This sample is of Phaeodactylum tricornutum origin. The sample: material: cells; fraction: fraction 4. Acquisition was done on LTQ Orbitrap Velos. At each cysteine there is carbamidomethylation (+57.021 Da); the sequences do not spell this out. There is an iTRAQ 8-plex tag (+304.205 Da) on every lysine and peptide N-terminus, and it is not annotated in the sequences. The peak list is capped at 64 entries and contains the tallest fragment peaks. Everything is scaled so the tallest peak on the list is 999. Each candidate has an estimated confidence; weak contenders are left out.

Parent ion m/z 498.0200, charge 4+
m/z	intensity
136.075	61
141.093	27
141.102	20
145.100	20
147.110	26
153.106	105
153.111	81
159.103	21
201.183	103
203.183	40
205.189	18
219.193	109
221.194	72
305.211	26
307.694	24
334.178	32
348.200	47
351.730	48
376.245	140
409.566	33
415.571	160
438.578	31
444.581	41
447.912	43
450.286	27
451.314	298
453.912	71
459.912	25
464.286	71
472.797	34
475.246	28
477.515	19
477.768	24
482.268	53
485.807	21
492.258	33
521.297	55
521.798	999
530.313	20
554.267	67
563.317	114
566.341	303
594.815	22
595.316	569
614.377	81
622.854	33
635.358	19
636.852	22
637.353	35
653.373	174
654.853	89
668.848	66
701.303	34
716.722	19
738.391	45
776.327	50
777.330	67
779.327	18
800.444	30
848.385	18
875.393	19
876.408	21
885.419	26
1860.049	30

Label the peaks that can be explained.
| m/z | ion |
|---|---|
| 451.314 | y1 |
| 566.341 | y2 |
| 653.373 | y3 |
| 800.444 | y4 |
| 376.245 | b1 |
| 351.730 | b4 2+ |
| 464.286 | b6 2+ |
| 521.798 | b7 2+ |
| 595.316 | b8 2+ |
| 668.848 | b9 2+ |
| 635.358 | y3-H2O |
| 305.211 | tag ion |

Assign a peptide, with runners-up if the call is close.
ALGRPQDM(+15.99)FSDK
ID confidence: very strong, 99%